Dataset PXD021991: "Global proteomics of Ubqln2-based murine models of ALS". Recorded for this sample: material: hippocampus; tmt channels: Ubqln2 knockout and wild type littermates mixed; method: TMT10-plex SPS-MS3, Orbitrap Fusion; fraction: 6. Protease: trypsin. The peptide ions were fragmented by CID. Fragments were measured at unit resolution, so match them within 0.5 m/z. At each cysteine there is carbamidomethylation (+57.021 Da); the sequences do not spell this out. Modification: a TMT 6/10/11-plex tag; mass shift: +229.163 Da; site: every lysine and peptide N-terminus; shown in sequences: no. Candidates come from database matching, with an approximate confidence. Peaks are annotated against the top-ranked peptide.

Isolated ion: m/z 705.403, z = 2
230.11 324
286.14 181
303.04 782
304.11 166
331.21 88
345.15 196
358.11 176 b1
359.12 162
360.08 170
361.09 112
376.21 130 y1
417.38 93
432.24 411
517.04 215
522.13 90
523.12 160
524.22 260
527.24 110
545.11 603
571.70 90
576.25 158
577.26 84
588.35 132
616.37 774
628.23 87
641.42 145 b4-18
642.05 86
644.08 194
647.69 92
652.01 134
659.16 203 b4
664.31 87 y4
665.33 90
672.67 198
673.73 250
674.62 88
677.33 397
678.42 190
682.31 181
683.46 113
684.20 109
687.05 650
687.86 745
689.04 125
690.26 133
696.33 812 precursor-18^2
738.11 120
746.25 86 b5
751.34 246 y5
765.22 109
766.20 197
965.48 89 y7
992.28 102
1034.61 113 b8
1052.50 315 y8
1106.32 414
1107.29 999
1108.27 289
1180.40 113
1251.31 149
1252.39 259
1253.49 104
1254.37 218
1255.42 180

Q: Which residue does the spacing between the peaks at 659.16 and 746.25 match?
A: The gap amounts to 87.09; the matching residue is serine (S) at residue mass 87.03.

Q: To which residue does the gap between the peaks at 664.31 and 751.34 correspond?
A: Between the peaks lies a gap of 87.03, matching serine (S), for which the residue mass is 87.03.

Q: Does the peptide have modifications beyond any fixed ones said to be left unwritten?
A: Nope.

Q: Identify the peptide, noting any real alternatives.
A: QSTLSSSNK (very strong, 98%)

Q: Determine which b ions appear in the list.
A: b1, b4, b5 and b8.

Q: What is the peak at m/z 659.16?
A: Ion b4 is the peak at m/z 659.16: the first 4 residues (QSTL), charge 1+.

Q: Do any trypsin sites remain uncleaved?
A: The peptide contains none.